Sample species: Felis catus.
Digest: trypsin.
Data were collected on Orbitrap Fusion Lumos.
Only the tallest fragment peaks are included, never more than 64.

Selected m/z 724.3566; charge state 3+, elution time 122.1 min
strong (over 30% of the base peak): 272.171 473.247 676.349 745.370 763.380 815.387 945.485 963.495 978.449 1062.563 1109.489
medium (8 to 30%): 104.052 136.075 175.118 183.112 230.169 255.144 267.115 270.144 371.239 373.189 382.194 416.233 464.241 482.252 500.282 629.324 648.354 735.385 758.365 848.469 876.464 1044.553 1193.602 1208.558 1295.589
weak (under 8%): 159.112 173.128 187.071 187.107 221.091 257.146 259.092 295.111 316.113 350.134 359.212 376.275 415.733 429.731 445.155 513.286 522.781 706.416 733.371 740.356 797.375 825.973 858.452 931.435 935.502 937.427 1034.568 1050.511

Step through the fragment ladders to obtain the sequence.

Precursor m/z 724.3566, charge 3+, neutral mass 2170.048 Da.

y series, reading in from the C-terminus, initial value water plus a proton (19.018):
y1 175.118: +156.100 = R
y2 272.171: +97.053 = P
y3 371.239: +99.068 = V
y4 500.282: +129.043 = E
y5 629.324: +129.042 = E
y6 758.365: +129.041 = E
y7 815.387: +57.022 = G
y8 978.449: +163.062 = Y
y9 1109.489: +131.040 = M
y10 1208.558: +99.069 = V
y11 1295.589: +87.031 = S
From the end of the y ladder to the whole peptide (MH+): 875.47 = residues not identified by this step

b ladder, read from the N-terminal end, beginning with a proton (1.007):
b1 359.212: +358.205 = E with the terminal +229.16
b2 416.233: +57.021 = G
b3 513.286: +97.053 = P
b4 676.349: +163.063 = Y
b5 763.380: +87.031 = S
b6 876.464: +113.084 = L/I
b7 963.495: +87.031 = S
b8 1062.563: +99.068 = V
b9 1193.602: +131.039 = M

The peptide in the match is (tmt)-EGPYSISVMYGEEEVPR, at 2170.046 Da by calculation. The ladders do not distinguish L from I.

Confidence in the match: 0.99
Marked peaks: 175.118: y1 | 272.171: y2 | 371.239: y3 | 500.282: y4 | 629.324: y5 | 758.365: y6 | 815.387: y7 | 978.449: y8 | 1109.489: y9 | 1208.558: y10 | 1295.589: y11 | 359.212: b1 | 416.233: b2 | 513.286: b3 | 676.349: b4 | 763.380: b5 | 876.464: b6 | 963.495: b7 | 1062.563: b8 | 1193.602: b9 | 255.144: y2-NH3 | 740.356: y6-H2O | 797.375: y7-H2O | 745.370: b5-H2O | 858.452: b6-H2O | 945.485: b7-H2O | 1044.553: b8-H2O | 648.354: a4 | 735.385: a5 | 848.469: a6 | 935.502: a7 | 1034.568: a8 | 159.112: int SV-CO | 187.071: int GE | 187.107: int SV | 221.091: int YG | 259.092: int EE | 267.115: int MY-CO | 295.111: int MY | 316.113: int GEE | 350.134: int YGE | 445.155: int GEEE | 104.052: M immonium | 136.075: Y immonium | 230.169: tag ion